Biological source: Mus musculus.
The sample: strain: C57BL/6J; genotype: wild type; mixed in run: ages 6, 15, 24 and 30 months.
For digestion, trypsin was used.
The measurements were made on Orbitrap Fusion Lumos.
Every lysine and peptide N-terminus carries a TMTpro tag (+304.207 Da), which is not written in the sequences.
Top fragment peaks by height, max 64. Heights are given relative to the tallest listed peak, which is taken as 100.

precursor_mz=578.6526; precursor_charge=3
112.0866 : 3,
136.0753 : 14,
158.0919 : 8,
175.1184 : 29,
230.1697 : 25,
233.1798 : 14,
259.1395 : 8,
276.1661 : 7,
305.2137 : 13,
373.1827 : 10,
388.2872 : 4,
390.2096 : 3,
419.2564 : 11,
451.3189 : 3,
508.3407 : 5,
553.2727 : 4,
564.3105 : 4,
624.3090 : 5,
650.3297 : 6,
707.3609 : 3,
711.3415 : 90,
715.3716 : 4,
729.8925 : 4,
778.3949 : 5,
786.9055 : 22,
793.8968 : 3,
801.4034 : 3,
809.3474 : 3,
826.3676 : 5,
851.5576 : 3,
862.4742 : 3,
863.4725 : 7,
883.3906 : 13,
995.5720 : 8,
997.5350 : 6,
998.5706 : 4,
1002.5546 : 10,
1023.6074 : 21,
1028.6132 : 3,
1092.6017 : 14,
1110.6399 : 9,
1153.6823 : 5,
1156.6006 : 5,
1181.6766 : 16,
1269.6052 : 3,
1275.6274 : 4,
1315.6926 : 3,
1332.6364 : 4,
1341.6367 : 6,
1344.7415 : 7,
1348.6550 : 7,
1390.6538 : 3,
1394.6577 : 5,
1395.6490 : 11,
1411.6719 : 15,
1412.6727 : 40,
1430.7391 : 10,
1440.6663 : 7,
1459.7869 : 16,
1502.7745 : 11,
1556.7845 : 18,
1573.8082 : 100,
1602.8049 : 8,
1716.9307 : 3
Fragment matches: y1 (175.1184); y2 (276.1661); y3 (390.2096); y4 (553.2727); y5 (624.3090); y6 (711.3415); y7 (826.3676); y8 (883.3906); y9 (1315.6926); b1 (419.2564); b2 (851.5576); b4 (1023.6074); b5 (1110.6399); b6 (1181.6766); b7 (1344.7415); b8++ (729.8925); y1-NH3 (158.0919); y2-NH3 (259.1395); y3-NH3 (373.1827); y7-NH3 (809.3474); a6 (1153.6823); Imm-R-NH3 (112.0866); Imm-Y (136.0753); cleaved tag (305.2137)
Possible sequences:
1) NKGDSAYNTR: 0.99
Calculated monoisotopic mass: 1732.9353 Da | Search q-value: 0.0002 | From protein: Integrin alpha-1 (Itga1, Q3V3R4) | Location: 846-855 | Observed mass: 1732.936 Da